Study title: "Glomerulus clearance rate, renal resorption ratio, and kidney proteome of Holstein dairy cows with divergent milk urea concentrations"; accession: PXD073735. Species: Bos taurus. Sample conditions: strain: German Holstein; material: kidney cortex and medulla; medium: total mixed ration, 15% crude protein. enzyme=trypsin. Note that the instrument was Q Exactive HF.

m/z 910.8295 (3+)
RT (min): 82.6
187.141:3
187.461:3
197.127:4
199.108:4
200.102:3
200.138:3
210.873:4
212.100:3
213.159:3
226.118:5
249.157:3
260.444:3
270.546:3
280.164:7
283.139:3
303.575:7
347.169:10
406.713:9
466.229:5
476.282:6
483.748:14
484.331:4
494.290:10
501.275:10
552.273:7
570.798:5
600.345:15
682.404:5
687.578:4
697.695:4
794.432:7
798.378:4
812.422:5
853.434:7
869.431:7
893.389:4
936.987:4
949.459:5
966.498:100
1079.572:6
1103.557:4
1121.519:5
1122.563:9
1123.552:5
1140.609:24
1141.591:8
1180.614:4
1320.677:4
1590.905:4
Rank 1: QAFPSPQGTLLPTVLTLPGPDVPQTR
Certainty: strong
Close rivals: n/a
Mods: none | Chemical formula: C124H200N32O37 | Explained intensity: 65% | Backbone bonds with an ion: 10 of 25 | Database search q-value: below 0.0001 | Protein match: Kelch domain containing 7A (KLHDC7A, A0AAA9T410) | Position in protein: 770-795 | Stretches of unproven order: Q1-A2, P4-L11, P12-L15, P20-D21, P23-R26
Peak assignments: y9 (966.50), b11 (1140.61), y5 (600.35), y9²⁺ (483.75), y4 (501.28), b3 (347.17), y7²⁺ (406.71), y8 (869.43), y10 (1079.57), y7 (812.42), y9-NH3 (949.46), b11-NH3 (1123.55), PGPDV internal (466.23), PQ internal (226.12), VP internal (197.13), y11 (1180.61), b13-H2O (1320.68), y15 (1590.91), PT internal (199.11), PQG internal (283.14), b2 (200.10), VL internal (213.16)